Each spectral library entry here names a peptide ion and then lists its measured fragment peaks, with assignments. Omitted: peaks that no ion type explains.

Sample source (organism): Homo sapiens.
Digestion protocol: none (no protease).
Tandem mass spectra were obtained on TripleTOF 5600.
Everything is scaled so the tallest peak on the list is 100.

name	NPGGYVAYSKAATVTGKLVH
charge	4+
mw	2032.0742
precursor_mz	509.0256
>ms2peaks
110.073 / 65% immonium H
156.077 / 100% y1
480.515 / 72% y19(4+)
562.848 / 32% y11(2+)
588.999 / 32% y17(3+)
606.361 / 43% y12(2+)
607.999 / 44% y18(3+)
654.405 / 59% y6
659.321 / 32% b7
687.880 / 55% y13(2+)
753.464 / 34% y7
925.552 / 36% y9
996.579 / 83% y10
1374.779 / 82% y13
1707.969 / 45% y16
Confidence: 0.99

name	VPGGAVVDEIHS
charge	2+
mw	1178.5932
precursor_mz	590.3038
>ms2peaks
110.071 / 40% immonium H
197.129 / 15% b2
212.105 / 39% internal-PGG
225.101 / 33% y2-H2O
243.108 / 67% y2
283.139 / 66% internal-PGGA
354.212 / 23% a5
382.207 / 26% b5
481.278 / 24% b6
485.233 / 24% y4
537.781 / 31% b11(2+)
540.775 / 100% y11(2+)
581.300 / 17% precursor-H2O(2+)
600.251 / 26% y5
681.323 / 22% y6-H2O
699.335 / 64% y6
780.401 / 27% y7-H2O
937.510 / 22% b10
965.478 / 18% y10-H2O
983.492 / 87% y10
1062.529 / 19% y11-H2O
1080.520 / 20% y11
Confidence: 0.99